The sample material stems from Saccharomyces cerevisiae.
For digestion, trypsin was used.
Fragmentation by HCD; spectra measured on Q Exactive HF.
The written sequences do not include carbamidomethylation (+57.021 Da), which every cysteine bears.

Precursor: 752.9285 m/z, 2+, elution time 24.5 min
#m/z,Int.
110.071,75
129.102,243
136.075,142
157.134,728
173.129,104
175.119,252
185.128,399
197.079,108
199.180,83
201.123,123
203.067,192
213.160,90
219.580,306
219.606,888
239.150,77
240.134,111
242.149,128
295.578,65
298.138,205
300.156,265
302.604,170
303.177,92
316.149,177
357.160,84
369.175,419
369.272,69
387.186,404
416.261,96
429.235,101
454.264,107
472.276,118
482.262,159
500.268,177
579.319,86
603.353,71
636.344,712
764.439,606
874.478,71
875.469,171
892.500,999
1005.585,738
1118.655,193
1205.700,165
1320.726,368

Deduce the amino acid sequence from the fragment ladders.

From precursor m/z 752.9285 and charge 2+, the neutral mass comes to 1503.842 Da.

y-ion ladder, read starting at the C-terminus, from H2O plus a proton (19.018):
y1 175.119: +156.101 = R
y2 303.177: +128.058 = Q
y3 416.261: +113.084 = L/I
y4 579.319: +163.058 = Y
y5 636.344: +57.025 = G
y6 764.439: +128.095 = K
y7 892.500: +128.061 = Q
y8 1005.585: +113.085 = L/I
y9 1118.655: +113.070 = L/I
y10 1205.700: +87.045 = S
y11 1320.726: +115.026 = D
The whole peptide (MH+) lies 184.12 above the last y ion, matching a gap (could be A + L/I, in either order)

b series | from N-terminus | start H+ (1.007):
b2 185.128: +184.121 = a gap (could be A + L/I, in either order)
b3 300.156: +115.028 = D
b4 387.186: +87.030 = S
b5 500.268: +113.082 = L/I

From these steps alone: [184.121]DSLLQKGYLQR. L = Leu or Ile.

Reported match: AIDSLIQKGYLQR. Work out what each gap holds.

184.121 Da is AI, whose residues add up to 184.121.
Its calculated mass is 1503.841 Da, and the precursor gives 1503.842.

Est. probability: 99%
Ions assigned: 175.119 -> y1 +R; 303.177 -> y2 +Q; 416.261 -> y3 +L; 579.319 -> y4 +Y; 636.344 -> y5 +G; 764.439 -> y6 +K; 892.500 -> y7 +Q; 1005.585 -> y8 +I; 1118.655 -> y9 +L; 1205.700 -> y10 +S; 603.353 -> y10 2+; 1320.726 -> y11 +D; 185.128 -> b2 +AI; 300.156 -> b3 +D; 387.186 -> b4 +S; 500.268 -> b5 +L; 875.469 -> y7-NH3; 369.175 -> b4-H2O; 482.262 -> b5-H2O; 157.134 -> a2; 472.276 -> a5; 173.129 -> int(SL-CO); 201.123 -> int(SL); 203.067 -> int(DS); 242.149 -> int(IQ); 298.138 -> int(IDS-H2O); 316.149 -> int(IDS); 429.235 -> int(IDSL); 136.075 -> imm Y